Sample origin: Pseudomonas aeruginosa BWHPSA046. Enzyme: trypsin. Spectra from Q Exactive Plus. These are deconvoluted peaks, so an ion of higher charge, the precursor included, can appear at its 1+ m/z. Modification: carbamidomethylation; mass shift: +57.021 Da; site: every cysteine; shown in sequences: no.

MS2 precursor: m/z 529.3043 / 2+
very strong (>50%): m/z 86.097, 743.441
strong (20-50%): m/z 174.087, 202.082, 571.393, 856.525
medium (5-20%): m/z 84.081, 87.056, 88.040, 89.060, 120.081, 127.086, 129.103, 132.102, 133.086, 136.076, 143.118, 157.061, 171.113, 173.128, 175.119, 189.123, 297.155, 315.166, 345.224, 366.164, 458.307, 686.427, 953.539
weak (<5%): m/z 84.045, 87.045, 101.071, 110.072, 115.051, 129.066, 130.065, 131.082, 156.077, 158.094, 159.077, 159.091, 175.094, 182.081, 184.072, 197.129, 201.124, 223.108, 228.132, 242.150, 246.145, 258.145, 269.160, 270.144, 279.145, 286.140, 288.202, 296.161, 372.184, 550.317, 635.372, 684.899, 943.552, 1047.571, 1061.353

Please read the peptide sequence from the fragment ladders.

Precursor m/z 529.3043, charge 2+, neutral mass 1056.594 Da.

From a start of water plus a proton (19.018), the y ions read from the C-terminal end:
y1 175.119: +156.101 = R
y2 288.202: +113.083 = L/I
y3 345.224: +57.022 = G
y4 458.307: +113.083 = L/I
y5 571.393: +113.086 = L/I
y7 743.441: +172.048 = maybe D + G; order not shown
y8 856.525: +113.084 = L/I
y9 943.552: +87.027 = S
Remaining mass between the last y ion and MH+: 114.05 = N

b ladder (N-terminus first), start = proton (1.007):
b2 202.082: +201.075 = maybe N + S; order not shown
b3 315.166: +113.084 = L/I
b4 372.184: +57.018 = G

The complement of y 571.393 lies 115.03 from b 372.184: D

NSIGDLLGIR is the matched peptide, and its calculated mass is 1056.593 Da. These steps cannot tell L from I.

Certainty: very high, 99%
Annotation: 175.119 y1, 288.202 y2, 345.224 y3, 458.307 y4, 571.393 y5, 743.441 y7, 856.525 y8, 943.552 y9, 202.082 b2, 315.166 b3, 372.184 b4, 158.094 y1-NH3, 184.072 b2-H2O, 297.155 b3-H2O, 87.056 a1, 174.087 a2, 143.118 internal IG-CO, 171.113 internal IG, 173.128 internal SI-CO, 201.124 internal SI, 258.145 internal SIG, 286.140 internal IGD, 86.097 immonium L/I, 88.040 immonium D